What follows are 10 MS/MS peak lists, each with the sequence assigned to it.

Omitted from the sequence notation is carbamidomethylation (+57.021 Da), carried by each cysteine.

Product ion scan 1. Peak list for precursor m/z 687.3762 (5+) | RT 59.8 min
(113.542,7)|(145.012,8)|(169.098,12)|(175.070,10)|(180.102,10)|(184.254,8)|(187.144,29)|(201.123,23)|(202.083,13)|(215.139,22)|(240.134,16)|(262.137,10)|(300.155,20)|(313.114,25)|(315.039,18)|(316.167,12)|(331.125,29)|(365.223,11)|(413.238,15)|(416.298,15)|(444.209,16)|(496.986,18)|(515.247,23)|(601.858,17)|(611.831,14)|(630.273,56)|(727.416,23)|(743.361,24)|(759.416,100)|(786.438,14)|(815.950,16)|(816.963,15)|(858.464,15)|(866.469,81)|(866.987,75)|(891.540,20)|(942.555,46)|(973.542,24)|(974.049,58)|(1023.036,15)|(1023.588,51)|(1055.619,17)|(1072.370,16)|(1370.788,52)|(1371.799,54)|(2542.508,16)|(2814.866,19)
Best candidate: DSQIADILSTSGTVVTITIM[Oxidation]PAFIFEHIIKR
Reliability: highly likely, 90%
Assigned peaks: 169.098 internal-PA, 175.070 a2, 187.144 internal-TI-28, 201.123 internal-LS, 215.139 internal-TI, 300.155 internal-IAD, 313.114 b3-18, 316.167 internal-PAF, 331.125 b3, 413.238 internal-IADI, 416.298 y3, 444.209 b4, 515.247 b5, 601.858 y9(2+), 630.273 b6, 727.416 y12-64(2+), 743.361 b7, 759.416 y12(2+), 815.950 y13(2+), 866.469 y14(2+), 942.555 y7, 973.542 y16(2+), 1055.619 y8, 1370.788 y11, 1371.799 y11 iso1

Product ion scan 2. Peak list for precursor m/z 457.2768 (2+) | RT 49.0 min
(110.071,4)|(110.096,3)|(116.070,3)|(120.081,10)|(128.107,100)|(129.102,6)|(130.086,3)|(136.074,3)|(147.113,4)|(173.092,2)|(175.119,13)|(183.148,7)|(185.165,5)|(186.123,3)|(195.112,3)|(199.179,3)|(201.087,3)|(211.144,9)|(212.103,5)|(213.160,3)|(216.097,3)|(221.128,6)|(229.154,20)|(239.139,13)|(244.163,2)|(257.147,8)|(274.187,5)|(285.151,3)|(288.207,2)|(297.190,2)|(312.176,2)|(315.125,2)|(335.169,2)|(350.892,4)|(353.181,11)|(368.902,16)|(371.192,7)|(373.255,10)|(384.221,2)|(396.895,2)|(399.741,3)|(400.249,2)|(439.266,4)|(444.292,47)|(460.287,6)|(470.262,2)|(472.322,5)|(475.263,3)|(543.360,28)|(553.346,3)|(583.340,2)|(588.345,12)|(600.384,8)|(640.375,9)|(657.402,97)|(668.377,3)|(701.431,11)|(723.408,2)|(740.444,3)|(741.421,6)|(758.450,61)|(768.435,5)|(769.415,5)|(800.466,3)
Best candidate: [Acetyl]-LTNVAVVR
Reliability: almost certain, 99%
Assigned peaks: 128.107 a1, 175.119 y1, 216.097 internal-TN, 229.154 a2, 239.139 b2-18, 257.147 b2, 274.187 y2, 353.181 b3-18, 371.192 b3, 373.255 y3, 384.221 internal-NVAV, 444.292 y4, 470.262 b4, 543.360 y5, 657.402 y6, 740.444 y7-18, 741.421 y7-17, 758.450 y7

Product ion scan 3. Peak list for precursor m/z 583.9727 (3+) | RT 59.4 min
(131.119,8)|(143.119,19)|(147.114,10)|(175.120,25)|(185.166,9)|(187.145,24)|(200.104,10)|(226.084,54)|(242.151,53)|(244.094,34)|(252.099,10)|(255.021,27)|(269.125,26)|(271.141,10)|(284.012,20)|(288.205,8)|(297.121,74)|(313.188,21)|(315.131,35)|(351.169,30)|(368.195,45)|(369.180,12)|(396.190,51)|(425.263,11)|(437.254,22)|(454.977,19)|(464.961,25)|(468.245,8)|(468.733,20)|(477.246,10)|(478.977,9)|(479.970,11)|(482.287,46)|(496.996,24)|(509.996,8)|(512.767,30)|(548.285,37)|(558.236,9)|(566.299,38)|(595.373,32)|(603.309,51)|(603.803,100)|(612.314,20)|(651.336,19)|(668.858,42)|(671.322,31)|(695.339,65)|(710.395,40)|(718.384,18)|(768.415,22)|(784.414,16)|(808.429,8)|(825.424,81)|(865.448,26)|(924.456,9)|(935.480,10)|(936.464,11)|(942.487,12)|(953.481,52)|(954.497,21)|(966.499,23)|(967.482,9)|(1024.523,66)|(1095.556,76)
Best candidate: Q[Deamidated]NAVLQAAQDDLGHLR
Reliability: highly likely, 95%
Assigned peaks: 175.120 y1, 200.104 internal-QA, 226.084 b2-18, 242.151 internal-LQ, 244.094 b2, 271.141 internal-QAA, 288.205 y2, 297.121 b3-18, 313.188 internal-LQA, 315.131 b3, 396.190 b4-18, 425.263 y3, 468.245 y8-18(2+), 468.733 y8-17(2+), 477.246 y8(2+), 482.287 y4, 512.767 y9(2+), 548.285 y10(2+), 595.373 y5, 603.309 y11-18(2+), 603.803 y11-17(2+), 612.314 y11(2+), 668.858 y12(2+), 710.395 y6, 718.384 y13(2+), 825.424 y7, 935.480 y8-18, 936.464 y8-17, 953.481 y8, 1024.523 y9, 1095.556 y10

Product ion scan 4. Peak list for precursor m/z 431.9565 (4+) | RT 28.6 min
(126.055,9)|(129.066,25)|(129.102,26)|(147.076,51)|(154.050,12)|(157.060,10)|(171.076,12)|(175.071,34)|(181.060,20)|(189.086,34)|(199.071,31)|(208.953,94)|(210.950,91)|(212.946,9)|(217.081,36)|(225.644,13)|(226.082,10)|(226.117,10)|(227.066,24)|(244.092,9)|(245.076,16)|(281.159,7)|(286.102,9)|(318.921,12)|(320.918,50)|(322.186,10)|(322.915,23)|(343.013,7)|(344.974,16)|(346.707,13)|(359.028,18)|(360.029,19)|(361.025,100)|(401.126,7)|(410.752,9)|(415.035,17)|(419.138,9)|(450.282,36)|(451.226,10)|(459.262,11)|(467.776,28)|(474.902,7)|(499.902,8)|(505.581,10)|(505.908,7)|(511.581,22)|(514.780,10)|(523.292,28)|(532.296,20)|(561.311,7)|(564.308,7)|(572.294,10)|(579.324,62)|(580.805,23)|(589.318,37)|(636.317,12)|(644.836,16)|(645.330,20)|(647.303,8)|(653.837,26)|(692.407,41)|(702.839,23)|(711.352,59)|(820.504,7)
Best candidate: SSEDENENKIEFRK
Reliability: almost certain, 99%
Assigned peaks: 129.102 y1-18, 147.076 a2, 157.060 b2-18, 175.071 b2, 189.086 internal-SE-28, 199.071 internal-SE-18, 217.081 internal-SE, 225.644 y3(2+), 226.082 internal-EN-18, 227.066 internal-ED-18, 244.092 internal-EN, 245.076 internal-ED, 281.159 y4-18(2+), 286.102 b3-18, 346.707 y5(2+), 401.126 b4-18, 410.752 y6(2+), 419.138 b4, 450.282 y3, 459.262 y7-17(2+), 467.776 y7(2+), 523.292 y8-18(2+), 532.296 y8(2+), 561.311 y4-18, 579.324 y4, 580.805 y9-17(2+), 589.318 y9(2+), 644.836 y10-18(2+), 645.330 y10-17(2+), 653.837 y10(2+), 692.407 y5, 702.839 y11-17(2+), 711.352 y11(2+), 820.504 y6

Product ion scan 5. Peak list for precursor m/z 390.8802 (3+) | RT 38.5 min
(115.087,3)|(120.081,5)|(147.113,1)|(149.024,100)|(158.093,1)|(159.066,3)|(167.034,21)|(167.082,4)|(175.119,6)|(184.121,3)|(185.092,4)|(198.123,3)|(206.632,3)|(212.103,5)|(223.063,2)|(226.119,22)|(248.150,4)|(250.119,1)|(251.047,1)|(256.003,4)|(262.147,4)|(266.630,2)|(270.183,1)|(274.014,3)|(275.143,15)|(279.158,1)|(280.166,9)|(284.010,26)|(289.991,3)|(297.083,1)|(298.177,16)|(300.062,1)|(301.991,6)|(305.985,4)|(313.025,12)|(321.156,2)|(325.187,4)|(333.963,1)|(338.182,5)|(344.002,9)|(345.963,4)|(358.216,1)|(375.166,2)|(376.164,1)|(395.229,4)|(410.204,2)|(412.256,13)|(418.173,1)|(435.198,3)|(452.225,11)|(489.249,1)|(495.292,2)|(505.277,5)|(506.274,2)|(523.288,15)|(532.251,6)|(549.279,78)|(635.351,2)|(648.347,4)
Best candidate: PSIPQVPNYR
Reliability: almost certain, 99%
Assigned peaks: 158.093 y1-17, 167.082 b2-18, 175.119 y1, 185.092 b2, 266.630 y4-17(2+), 270.183 a3, 275.143 y4(2+), 280.166 b3-18, 298.177 b3, 321.156 y2-17, 325.187 internal-PQV, 338.182 y2, 375.166 internal-PNY, 395.229 b4, 435.198 y3-17, 452.225 y3, 495.292 a5, 505.277 b5-18, 523.288 b5, 532.251 y4-17, 549.279 y4, 648.347 y5

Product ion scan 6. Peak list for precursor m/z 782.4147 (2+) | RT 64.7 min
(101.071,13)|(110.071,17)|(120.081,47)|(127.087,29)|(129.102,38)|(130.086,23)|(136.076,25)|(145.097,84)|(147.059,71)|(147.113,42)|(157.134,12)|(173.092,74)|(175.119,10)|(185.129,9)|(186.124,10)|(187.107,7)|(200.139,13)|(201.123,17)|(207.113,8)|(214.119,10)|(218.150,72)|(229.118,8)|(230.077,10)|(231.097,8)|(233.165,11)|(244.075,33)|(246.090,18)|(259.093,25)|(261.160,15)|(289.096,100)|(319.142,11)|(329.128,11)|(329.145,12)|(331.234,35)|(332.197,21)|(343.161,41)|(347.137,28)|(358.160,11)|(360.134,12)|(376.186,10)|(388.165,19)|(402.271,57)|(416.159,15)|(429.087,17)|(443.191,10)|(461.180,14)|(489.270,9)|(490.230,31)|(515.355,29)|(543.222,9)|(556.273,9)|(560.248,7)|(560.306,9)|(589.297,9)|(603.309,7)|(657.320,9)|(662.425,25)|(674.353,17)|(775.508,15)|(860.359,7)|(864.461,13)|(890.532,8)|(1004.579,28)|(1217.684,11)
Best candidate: [Carbamyl]-TAMNVNDLFLAIAK
Reliability: almost certain, 99%
Assigned peaks: 120.081 imm(F), 129.102 y1-18, 130.086 y1-17, 147.113 y1, 200.139 y2-18, 201.123 y2-17, 218.150 y2, 319.142 a3, 329.128 b3-18, 329.145 internal-VND, 331.234 y3, 332.197 internal-FLA, 343.161 internal-NDL, 347.137 b3, 376.186 internal-DLF, 402.271 y4, 443.191 internal-NVND, 461.180 b4, 489.270 internal-DLFL, 490.230 internal-NDLF, 515.355 y5, 543.222 b5-17, 560.248 b5, 662.425 y6, 775.508 y7, 890.532 y8, 1004.579 y9, 1217.684 y11

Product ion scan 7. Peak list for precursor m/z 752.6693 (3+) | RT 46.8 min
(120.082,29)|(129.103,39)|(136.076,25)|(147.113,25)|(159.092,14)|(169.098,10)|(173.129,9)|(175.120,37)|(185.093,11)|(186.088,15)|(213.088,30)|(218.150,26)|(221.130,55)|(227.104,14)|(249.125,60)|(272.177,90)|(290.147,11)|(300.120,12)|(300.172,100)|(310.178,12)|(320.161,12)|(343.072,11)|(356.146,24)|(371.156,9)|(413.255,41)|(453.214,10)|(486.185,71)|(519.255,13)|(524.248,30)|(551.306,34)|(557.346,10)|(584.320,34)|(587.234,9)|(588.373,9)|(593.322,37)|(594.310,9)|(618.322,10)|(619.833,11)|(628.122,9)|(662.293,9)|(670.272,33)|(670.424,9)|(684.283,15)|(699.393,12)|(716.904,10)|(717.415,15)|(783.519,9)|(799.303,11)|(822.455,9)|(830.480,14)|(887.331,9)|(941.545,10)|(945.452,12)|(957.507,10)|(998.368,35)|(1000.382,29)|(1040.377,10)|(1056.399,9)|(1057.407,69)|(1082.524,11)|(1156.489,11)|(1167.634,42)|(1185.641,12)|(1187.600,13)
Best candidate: WLIPDSADTTVGNSDCAYDR
Reliability: almost certain, 99%
Assigned peaks: 136.076 imm(Y), 159.092 imm(W), 175.120 y1, 227.104 y3(2+), 272.177 a2, 290.147 y2, 300.120 internal-PDS, 300.172 b2, 371.156 internal-PDSA, 413.255 b3, 453.214 y3, 486.185 internal-PDSAD, 524.248 y4, 587.234 internal-PDSADT, 684.283 y5, 799.303 y6, 1000.382 y8, 1040.377 y9-17, 1057.407 y9, 1082.524 b10-18, 1156.489 y10

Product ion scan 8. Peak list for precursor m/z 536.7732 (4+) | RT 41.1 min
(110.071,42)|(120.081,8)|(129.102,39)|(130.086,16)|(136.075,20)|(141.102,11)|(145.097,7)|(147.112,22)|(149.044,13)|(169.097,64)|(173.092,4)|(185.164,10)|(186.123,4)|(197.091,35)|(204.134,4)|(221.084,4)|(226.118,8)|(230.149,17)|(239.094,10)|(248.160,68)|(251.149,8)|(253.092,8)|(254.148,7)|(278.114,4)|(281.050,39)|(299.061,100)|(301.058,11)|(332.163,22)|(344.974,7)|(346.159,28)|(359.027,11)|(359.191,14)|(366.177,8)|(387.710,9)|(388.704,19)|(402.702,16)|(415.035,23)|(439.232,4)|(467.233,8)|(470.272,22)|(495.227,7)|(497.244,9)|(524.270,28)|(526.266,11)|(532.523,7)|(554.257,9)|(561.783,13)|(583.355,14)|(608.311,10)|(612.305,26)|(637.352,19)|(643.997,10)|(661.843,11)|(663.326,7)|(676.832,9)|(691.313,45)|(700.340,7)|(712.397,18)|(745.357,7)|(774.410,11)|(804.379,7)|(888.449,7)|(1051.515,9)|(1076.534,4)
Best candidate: [Acetyl]-TANKDHLVTAYNHLFETK
Reliability: almost certain, 99%
Assigned peaks: 110.071 imm(H), 120.081 imm(F), 129.102 y1-18, 130.086 y1-17, 136.075 imm(Y), 145.097 internal-TA-28, 147.112 y1, 173.092 internal-TA, 197.091 b2-18, 230.149 y2-18, 248.160 y2, 251.149 internal-HL, 253.092 internal-DH, 278.114 internal-YN, 346.159 b6-18(2+), 359.191 y3-18, 366.177 internal-DHL, 387.710 y6(2+), 402.702 b7-18(2+), 439.232 b4-18, 495.227 internal-NKDH, 524.270 y4, 526.266 y8(2+), 532.523 prec-17(4+), 554.257 b5-18, 561.783 y9(2+), 612.305 y10(2+), 637.352 y5, 643.997 y16(3+), 661.843 y11(2+), 676.832 b12-18(2+), 691.313 b6-18, 745.357 b13-18(2+), 774.410 y6, 888.449 y7, 1051.515 y8, 1076.534 b10-17

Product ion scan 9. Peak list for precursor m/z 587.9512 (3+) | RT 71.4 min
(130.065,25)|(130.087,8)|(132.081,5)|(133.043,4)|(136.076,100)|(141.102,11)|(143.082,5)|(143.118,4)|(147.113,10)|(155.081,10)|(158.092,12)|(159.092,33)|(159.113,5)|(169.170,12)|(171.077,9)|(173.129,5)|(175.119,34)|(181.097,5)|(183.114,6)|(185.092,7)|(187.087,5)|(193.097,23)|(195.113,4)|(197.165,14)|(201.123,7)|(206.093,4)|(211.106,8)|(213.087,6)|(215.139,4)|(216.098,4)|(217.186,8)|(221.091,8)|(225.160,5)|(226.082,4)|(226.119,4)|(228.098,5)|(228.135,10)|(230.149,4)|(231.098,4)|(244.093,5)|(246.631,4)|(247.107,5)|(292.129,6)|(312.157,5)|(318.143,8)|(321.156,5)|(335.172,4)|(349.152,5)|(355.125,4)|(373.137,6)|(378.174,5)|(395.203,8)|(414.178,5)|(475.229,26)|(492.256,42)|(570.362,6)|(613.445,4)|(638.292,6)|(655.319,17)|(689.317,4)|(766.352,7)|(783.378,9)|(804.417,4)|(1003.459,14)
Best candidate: VQSGTWVGYQYPGYR as its M+1 isotope
Reliability: highly likely, 90%
Assigned peaks: 136.076 imm(Y), 155.081 internal-PG, 158.092 y1-17, 159.092 imm(W), 175.119 y1, 193.097 internal-GY-28, 211.106 b2-17, 216.098 internal-QS, 221.091 internal-GY, 228.135 b2, 246.631 y4(2+), 292.129 internal-YQ, 318.143 internal-YPG, 321.156 y2-17, 349.152 internal-GYQ, 378.174 y3-17, 395.203 y3, 475.229 y4-17, 492.256 y4, 638.292 y5-17, 655.319 y5, 766.352 y6-17, 783.378 y6, 1003.459 y8

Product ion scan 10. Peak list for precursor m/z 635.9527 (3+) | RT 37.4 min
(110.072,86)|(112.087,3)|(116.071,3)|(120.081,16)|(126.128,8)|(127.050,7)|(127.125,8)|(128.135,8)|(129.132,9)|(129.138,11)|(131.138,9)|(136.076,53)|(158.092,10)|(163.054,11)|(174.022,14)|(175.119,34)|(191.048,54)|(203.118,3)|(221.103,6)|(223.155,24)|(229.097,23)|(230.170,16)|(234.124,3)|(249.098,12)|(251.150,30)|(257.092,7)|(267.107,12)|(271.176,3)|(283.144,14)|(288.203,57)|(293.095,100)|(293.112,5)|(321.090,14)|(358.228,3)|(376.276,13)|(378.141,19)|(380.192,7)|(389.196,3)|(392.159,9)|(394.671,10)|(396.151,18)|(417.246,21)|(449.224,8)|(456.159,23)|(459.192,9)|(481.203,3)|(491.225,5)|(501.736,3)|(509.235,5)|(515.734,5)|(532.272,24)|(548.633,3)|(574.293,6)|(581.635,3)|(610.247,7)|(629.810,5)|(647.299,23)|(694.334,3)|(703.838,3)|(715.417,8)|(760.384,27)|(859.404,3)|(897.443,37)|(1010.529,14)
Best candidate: [Carbamyl]-M[Oxidation]FYEEHLHLDDEIR
Reliability: almost certain, 99%
Assigned peaks: 110.072 imm(H), 112.087 imm(R-17), 120.081 imm(F), 136.076 imm(Y), 158.092 y1-17, 163.054 a1, 175.119 y1, 191.048 b1, 223.155 internal-HL-28, 249.098 internal-EH-18, 251.150 internal-HL, 267.107 internal-EH, 271.176 y2-17, 288.203 y2, 293.112 internal-YE, 378.141 internal-EEH-18, 380.192 internal-EHL, 396.151 internal-EEH, 417.246 y3, 449.224 y7(2+), 481.203 internal-HLDD, 509.235 internal-EEHL, 532.272 y4, 574.293 y9(2+), 629.810 y10-18(2+), 647.299 y5, 694.334 y11-18(2+), 760.384 y6, 897.443 y7, 1010.529 y8

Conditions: The origin of the sample is Homo sapiens. The protease used was trypsin. Dissociation method: HCD.